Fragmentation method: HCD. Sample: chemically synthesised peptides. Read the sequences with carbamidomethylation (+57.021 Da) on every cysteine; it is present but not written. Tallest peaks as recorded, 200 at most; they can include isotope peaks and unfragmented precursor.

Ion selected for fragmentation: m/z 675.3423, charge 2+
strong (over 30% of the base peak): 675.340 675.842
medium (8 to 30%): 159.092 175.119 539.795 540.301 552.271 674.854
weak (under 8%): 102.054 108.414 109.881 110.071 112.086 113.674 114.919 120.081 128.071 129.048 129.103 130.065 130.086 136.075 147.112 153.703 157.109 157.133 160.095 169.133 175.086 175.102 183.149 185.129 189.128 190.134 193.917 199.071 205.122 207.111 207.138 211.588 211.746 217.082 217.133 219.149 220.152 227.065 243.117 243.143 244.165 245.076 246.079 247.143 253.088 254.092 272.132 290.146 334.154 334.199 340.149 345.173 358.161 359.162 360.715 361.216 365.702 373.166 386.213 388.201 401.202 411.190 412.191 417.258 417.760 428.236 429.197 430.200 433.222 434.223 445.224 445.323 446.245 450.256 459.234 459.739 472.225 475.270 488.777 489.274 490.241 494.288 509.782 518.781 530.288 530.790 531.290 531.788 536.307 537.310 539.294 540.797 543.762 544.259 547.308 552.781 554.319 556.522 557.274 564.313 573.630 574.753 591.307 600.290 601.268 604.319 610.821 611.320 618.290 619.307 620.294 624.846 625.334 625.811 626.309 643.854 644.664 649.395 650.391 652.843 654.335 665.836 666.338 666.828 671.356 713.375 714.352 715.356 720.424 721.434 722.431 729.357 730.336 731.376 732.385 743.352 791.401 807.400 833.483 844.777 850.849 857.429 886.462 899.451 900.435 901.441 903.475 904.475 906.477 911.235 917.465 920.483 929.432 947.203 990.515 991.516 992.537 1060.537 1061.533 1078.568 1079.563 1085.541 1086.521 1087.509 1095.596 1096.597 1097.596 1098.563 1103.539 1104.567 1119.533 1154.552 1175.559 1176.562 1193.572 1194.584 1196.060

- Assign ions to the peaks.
  y1 175.119 | y2 290.146 | y3 446.245 | y5 618.290 | y6 731.376 | y7 917.465 | y7^2 459.234 | y8 1103.539 | y8^2 552.271 | y9^2 625.811 | b2 247.143 | b3 433.222 | b4 619.307 | b8 1060.537 | b9 1175.559 | y1-H2O 157.109 | y2-H2O 272.132 | y3-H2O 428.236 | y5-H2O 600.290 | y5-NH3 601.268 | y6-H2O 713.375 | y6-NH3 714.352 | y7-H2O 899.451 | y7-NH3 900.435 | y8-H2O 1085.541 | y8-NH3 1086.521 | y8-NH3^2 543.762 | a2 219.149 | a4 591.307 | precursor-H2O^2 666.338 | precursor-NH3^2 666.828 | precursor^2 675.340 | internal FW 334.154 | internal WW-CO 345.173 | internal WW 373.166 | imm R-NH3 112.086 | imm F 120.081 | imm W 159.092 | imm W isotope 160.095 | a2 isotope 220.152 | b3 isotope 434.223 | y7^2 isotope 459.739 | y8-NH3^2 isotope 544.259 | y9^2 isotope 626.309 | precursor^2 isotope 675.842 | y6-NH3 isotope 715.356 | y6 isotope 732.385 | y7-NH3 isotope 901.441 | b8 isotope 1061.533 | b9 isotope 1176.562

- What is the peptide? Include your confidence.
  {"VFWWLGDRDR": 0.99}

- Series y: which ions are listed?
  y1, y2, y3, y5, y6, y7, y8 and y9.